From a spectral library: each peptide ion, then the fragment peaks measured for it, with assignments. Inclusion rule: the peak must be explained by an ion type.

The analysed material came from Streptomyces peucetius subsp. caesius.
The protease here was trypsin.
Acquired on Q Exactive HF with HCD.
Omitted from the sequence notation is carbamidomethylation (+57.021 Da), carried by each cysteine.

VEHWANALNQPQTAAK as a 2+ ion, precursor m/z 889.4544
-----
pk 129.1025 133 y1-H2O
pk 147.1131 118 y1
pk 218.1499 130 y2
pk 226.1181 133 internal QP
pk 249.0977 74 internal EH-H2O
pk 267.1087 141 internal EH
pk 289.1870 110 y3
pk 296.1504 194 internal HW-CO
pk 309.1559 112 internal PQT-H2O
pk 324.1465 188 internal HW
pk 327.1673 104 internal PQT
pk 348.1667 176 b3-H2O
pk 366.1773 999 b3
pk 390.2352 194 y4
pk 398.2018 67 internal PQTA
pk 524.2627 210 a4
pk 552.2577 216 b4
pk 597.3312 76 y6-H2O
pk 615.3458 688 y6
pk 623.2917 169 b5
pk 726.3753 79 y7-NH3
pk 737.3386 87 b6
pk 775.3917 120 y14++
pk 808.3721 175 b7
pk 857.4456 185 y8
pk 921.4617 119 b8
pk 970.5286 142 y9
pk 1035.5042 100 b9
pk 1041.5680 139 y10
pk 1146.5374 67 b10-NH3
pk 1155.6140 228 y11
pk 1163.5574 175 b10
pk 1226.6517 415 y12
pk 1412.7288 267 y13
-----
Estimated confidence: 99%

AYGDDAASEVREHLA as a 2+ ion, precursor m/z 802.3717
-----
pk 136.0760 864 Imm-Y
pk 203.1398 77 y2
pk 207.1131 999 a2
pk 235.1080 336 b2
pk 258.1096 97 internal DAA
pk 288.0825 105 internal GDD
pk 292.1292 79 b3
pk 336.1194 122 internal YGD
pk 340.1984 77 y3
pk 359.1205 92 internal GDDA
pk 451.1493 118 internal YGDD
pk 504.1694 96 b5-H2O
pk 522.1871 97 b5
pk 625.3459 152 y5
pk 685.3166 142 y13++
pk 701.3069 140 b13++
pk 724.4103 336 y6
pk 757.8531 92 b14++
pk 853.4547 170 y7
pk 940.4871 764 y8
pk 1011.5204 627 y9
pk 1082.5585 343 y10
pk 1197.5846 200 y11
pk 1264.5453 102 b12
pk 1312.6262 115 y12
pk 1369.6346 430 y13
-----
Estimated confidence: 99%

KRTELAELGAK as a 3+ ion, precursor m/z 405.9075
-----
pk 84.0451 234 Imm-E-H2O
pk 84.0815 781 Imm-K-NH3
pk 86.0971 999 Imm-L/I
pk 102.0554 296 Imm-E
pk 129.1025 741 y1-H2O
pk 130.0867 369 y1-NH3
pk 147.1131 583 y1
pk 173.0924 102 internal AE-CO
pk 201.0869 105 internal AE
pk 218.1499 150 y2
pk 249.6382 191 b4-NH3++
pk 268.1762 93 b2-NH3
pk 275.1719 457 y3
pk 388.2557 448 y4
pk 498.2681 420 b4-NH3
pk 499.2856 196 y5-H2O
pk 515.2948 175 b4
pk 517.2991 227 y5
pk 588.3358 361 y6
pk 611.3535 205 b5-NH3
pk 682.3857 107 b6-NH3
pk 699.4124 88 b6
pk 811.4282 102 b7-NH3
pk 828.4522 89 b7
-----
Estimated confidence: 99%

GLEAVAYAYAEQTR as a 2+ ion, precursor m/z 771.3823
-----
pk 136.0760 185 Imm-Y
pk 143.1181 659 a2
pk 171.1130 692 b2
pk 175.1193 396 y1
pk 201.0871 182 internal EA
pk 242.1511 90 internal AVA
pk 282.1453 97 b3-H2O
pk 300.1555 443 b3
pk 353.1815 74 b4-H2O
pk 371.1925 371 b4
pk 404.2265 135 y3
pk 470.2596 86 b5
pk 533.2698 133 y4
pk 604.3055 215 y5
pk 767.3692 433 y6
pk 838.4055 478 y7
pk 1001.4651 709 y8
pk 1072.5089 999 y9
pk 1171.5771 291 y10
pk 1242.6171 116 y11
-----
Estimated confidence: 99%

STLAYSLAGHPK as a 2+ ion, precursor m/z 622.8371
-----
pk 86.0970 999 Imm-L/I
pk 110.0715 213 Imm-H
pk 129.1021 113 y1-H2O
pk 136.0760 223 Imm-Y
pk 147.1137 73 y1
pk 157.1338 91 internal LA-CO
pk 161.0921 131 a2
pk 171.0762 134 b2-H2O
pk 185.1284 132 internal LA
pk 189.0871 259 b2
pk 244.1659 303 y2
pk 266.1242 93 internal AGH
pk 284.1606 669 b3-H2O
pk 302.1708 243 b3
pk 373.2090 145 b4
pk 438.2475 266 y4
pk 509.2832 218 y5
pk 709.3991 460 y7
pk 872.4623 451 y8
pk 943.4967 334 y9
-----
Estimated confidence: 99%